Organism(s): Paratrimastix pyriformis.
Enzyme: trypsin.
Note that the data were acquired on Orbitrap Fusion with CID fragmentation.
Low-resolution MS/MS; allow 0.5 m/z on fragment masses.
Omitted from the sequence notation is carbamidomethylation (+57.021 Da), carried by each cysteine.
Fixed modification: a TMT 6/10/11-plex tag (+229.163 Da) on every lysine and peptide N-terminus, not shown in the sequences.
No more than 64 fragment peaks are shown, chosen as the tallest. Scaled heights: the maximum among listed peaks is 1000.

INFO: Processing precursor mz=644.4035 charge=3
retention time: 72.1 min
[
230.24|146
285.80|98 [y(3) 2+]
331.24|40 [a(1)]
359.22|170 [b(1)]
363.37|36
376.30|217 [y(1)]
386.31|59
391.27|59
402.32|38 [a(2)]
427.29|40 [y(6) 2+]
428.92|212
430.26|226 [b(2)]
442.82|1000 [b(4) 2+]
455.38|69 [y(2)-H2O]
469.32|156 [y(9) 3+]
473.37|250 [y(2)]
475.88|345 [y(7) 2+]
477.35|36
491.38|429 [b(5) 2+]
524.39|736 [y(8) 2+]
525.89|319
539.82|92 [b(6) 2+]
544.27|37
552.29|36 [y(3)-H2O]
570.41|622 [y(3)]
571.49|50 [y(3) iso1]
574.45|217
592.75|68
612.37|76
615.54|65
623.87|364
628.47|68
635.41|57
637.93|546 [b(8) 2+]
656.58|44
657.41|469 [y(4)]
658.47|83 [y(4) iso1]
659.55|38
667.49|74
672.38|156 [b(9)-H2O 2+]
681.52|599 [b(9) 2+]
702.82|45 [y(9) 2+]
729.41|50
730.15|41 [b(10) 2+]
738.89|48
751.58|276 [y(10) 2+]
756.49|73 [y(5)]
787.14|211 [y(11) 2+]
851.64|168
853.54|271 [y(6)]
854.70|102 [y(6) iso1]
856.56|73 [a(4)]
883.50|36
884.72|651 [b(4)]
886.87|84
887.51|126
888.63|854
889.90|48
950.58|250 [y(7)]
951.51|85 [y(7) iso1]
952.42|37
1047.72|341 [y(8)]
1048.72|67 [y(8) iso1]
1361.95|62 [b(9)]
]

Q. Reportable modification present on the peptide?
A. No reportable modification.

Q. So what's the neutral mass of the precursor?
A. In daltons, 1930.189, from (m/z − 1.00728) × 3.

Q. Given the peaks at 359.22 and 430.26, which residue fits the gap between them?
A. A gap of 71.04 fits alanine (A), residue mass 71.04.

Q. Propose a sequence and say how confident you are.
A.
- EAPKPPPVSPPK 0.99

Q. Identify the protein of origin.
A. 26S proteasome non-ATPase regulatory subunit 3 (PAPYR_5327, A0ABQ8UKQ9), residues 149 to 160.

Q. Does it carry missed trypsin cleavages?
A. Zero missed sites.

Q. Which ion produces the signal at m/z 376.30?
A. m/z 376.30, ion y(1), the last residue (K), charge 1+.